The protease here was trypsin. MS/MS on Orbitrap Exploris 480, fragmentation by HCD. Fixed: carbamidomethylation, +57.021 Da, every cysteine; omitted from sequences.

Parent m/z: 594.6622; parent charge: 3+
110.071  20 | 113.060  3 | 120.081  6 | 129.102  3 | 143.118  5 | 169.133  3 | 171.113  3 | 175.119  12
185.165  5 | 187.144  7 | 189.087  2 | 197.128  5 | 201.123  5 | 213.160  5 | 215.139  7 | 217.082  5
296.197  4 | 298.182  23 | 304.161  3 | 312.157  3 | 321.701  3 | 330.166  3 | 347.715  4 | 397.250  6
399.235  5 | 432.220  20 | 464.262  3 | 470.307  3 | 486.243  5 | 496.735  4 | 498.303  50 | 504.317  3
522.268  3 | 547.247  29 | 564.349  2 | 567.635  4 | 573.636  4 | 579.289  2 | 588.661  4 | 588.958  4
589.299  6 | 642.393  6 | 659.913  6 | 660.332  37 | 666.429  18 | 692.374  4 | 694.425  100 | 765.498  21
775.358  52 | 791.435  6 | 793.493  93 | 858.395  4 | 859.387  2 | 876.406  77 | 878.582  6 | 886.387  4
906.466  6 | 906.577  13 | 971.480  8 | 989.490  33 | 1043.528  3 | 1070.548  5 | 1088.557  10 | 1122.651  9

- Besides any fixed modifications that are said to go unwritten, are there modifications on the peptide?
  None.

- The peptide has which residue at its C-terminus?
  R (arginine).

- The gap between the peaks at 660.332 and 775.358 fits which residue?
  The peaks are 115.026 apart, matching aspartate (D) with residue mass 115.027.

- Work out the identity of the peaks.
  - y1 +R, 175.12
- y2 +E, 304.16
- y3 +Q, 432.22
- y4 +D, 547.25
- y5 +I, 660.33
- y6 +D, 775.36
- y7 +T, 876.41
- y8 +L, 989.49
- y9 +V, 1088.56
- y12^2+ +VPV, 692.37
- b3 +RLE, 399.24
- b4 +V, 498.30
- b5^2+ +P, 298.18
- b6 +V, 694.43
- b6^2+, 347.72
- b7 +V, 793.49
- b7^2+, 397.25
- b8 +L, 906.58
- b9^2+ +T, 504.32
- b10 +D, 1122.65
- y7-18, 858.40
- y7-17, 859.39
- y8-18, 971.48
- y8-18^2+, 486.24
- y9-18, 1070.55
- a4, 470.31
- a6, 666.43
- a7, 765.50
- a8, 878.58
- precursor-18^3+, 588.66
- internal VP-28, 169.13
- internal VL-28, 185.17
- internal LT-28, 187.14
- internal TD-28, 189.09
- internal VP, 197.13
- internal VL, 213.16
- internal LT, 215.14
- internal TD, 217.08
- internal VPV, 296.20
- internal LTD-18, 312.16
- internal LTD, 330.17

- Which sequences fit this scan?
    RLEVPVVLTDIDQER, 99%

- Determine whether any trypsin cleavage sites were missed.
  1 missed, following R1.